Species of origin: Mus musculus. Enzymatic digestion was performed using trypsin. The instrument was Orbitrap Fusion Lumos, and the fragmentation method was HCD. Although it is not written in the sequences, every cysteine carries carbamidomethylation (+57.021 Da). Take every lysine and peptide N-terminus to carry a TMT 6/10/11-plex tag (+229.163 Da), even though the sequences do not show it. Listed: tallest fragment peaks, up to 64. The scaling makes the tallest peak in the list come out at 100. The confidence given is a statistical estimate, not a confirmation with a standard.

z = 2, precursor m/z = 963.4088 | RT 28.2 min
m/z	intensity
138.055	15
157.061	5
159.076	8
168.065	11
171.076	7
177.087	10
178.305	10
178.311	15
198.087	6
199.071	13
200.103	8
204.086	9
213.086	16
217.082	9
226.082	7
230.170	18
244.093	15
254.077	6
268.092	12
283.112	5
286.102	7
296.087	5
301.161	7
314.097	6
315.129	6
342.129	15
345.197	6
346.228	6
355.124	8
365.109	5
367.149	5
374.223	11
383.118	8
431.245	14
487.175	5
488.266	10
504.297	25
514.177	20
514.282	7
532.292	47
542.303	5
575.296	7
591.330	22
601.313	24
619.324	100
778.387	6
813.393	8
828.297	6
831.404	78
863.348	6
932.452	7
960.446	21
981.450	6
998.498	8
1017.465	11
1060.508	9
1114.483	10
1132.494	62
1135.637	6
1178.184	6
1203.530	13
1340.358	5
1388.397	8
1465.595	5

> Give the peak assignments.
177.087: y2
374.223: b2
431.245: b3
532.292: b4
619.324: b5
831.404: b7
960.446: b8
1017.465: b9
1132.494: b10
1203.530: b11
159.076: y2-H2O
514.282: b4-H2O
601.313: b5-H2O
813.393: b7-H2O
1114.483: b10-H2O
346.228: a2
504.297: a4
591.330: a5
932.452: a8
199.071: int(SE-H2O)
200.103: int(AQ)
213.086: int(PD)
217.082: int(SE)
244.093: int(QD)
315.129: int(DAQ)
342.129: int(PDE)
514.177: int(PDEGD)
230.170: cleaved tag

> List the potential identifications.
GSGTSPDEGDAQDSSESA
Match probability: 99%

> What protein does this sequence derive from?
Epiplakin (Eppk1, Q8R0W0), residues 2602 to 2619.

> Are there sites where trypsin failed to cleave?
Count: 0.